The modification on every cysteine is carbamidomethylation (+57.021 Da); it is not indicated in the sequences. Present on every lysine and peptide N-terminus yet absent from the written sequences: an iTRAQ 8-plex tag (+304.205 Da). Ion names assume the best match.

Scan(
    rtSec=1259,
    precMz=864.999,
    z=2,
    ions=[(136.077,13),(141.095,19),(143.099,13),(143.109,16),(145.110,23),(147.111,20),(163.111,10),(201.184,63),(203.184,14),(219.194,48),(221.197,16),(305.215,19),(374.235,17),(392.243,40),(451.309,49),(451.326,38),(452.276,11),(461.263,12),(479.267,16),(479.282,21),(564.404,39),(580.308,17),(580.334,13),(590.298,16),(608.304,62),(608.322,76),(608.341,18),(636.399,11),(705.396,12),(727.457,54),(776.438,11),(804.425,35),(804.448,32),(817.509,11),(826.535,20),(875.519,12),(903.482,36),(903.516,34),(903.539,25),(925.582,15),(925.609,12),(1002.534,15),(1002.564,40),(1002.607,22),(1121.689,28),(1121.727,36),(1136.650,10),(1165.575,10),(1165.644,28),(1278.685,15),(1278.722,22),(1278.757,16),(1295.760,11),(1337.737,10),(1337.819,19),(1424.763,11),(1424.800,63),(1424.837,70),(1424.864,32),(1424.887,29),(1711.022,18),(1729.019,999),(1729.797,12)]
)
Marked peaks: 608.322 -> b3 | 727.457 -> y3 | 1002.564 -> b7 | 392.243 -> b1 | 564.404 -> y2 | 451.326 -> y1 | 1121.727 -> y7 | 903.516 -> b6 | 804.448 -> b5 | 1165.644 -> b8 | 1278.722 -> b9 | 479.282 -> b2 | 826.535 -> y4 | 305.215 -> tag ion | 1337.819 -> y9 | 590.298 -> b3-H2O | 136.077 -> immonium Y | 580.334 -> a3 | 461.263 -> b2-H2O | 705.396 -> b4 | 925.609 -> y5 | 875.519 -> a6 | 776.438 -> a5
Best match: SSEPVVVYLK (secure, 99%)
Mods: only the fixed ones | Molecular formula: C66[13C]14H133N17[15N]2O22 | Calculated monoisotopic mass: 1728.0283 Da | Share of listed intensity explained: 24% | Bond coverage: 9 of 9 | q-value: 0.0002 | Source protein: C2H2-type domain-containing protein (Ahy_A08g039428, A0A445BWA0) | Residues: 40-49 | Taxon: Arachis hypogaea | Residues the ladder does not order: none

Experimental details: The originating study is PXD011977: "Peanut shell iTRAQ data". Source species: Arachis hypogaea. Sample details: run type: fraction series; material: shell; extract: high-pH reversed-phase peptide fraction; itraq channels: mixed treatment conditions. Protease for the digest: trypsin. MS used: TripleTOF 5600.